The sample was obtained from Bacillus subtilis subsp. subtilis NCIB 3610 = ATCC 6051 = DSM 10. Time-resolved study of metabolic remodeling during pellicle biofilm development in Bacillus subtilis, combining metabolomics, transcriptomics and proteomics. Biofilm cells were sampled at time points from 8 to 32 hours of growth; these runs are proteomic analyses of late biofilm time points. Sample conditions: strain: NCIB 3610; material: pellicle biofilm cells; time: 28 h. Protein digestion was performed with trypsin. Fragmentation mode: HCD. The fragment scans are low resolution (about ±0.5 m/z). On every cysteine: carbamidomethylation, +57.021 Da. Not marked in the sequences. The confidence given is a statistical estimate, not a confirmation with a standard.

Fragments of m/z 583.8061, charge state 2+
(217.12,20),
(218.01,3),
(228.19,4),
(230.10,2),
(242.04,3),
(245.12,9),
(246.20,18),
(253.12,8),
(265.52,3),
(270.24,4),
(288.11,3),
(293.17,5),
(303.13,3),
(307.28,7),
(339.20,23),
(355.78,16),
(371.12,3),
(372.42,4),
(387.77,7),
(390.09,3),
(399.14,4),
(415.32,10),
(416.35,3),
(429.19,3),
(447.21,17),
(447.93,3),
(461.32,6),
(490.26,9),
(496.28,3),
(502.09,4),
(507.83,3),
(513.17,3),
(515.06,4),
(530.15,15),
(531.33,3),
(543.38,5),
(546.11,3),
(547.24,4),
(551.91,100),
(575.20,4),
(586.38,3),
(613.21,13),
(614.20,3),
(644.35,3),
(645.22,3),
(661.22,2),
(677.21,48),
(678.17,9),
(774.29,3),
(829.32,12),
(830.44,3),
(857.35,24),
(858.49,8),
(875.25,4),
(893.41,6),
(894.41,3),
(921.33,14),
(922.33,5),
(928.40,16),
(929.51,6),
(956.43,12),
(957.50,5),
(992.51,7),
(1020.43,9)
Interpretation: LREMM(+15.99)PFVK
Estimated probability: 80%
Alternative assignments: LREM(+15.99)MPFVK (confidence 15%)
Protein match: Ketol-acid reductoisomerase (NADP(+)) (ilvC, P37253)
Measured neutral mass: 1165.598 Da
Assignments, assuming the first: y2-H2O 228.19; a2 242.04; y2 246.20; b2-NH3 253.12; b2 270.24; b5++ 339.20; a3 371.12; b3 399.14; y4 490.26; b4-NH3 513.17; b4 530.15; b4 isotope 531.33; b5 677.21; b5 isotope 678.17; b6 774.29; a7 893.41; b7 921.33; b7 isotope 922.33; b8 1020.43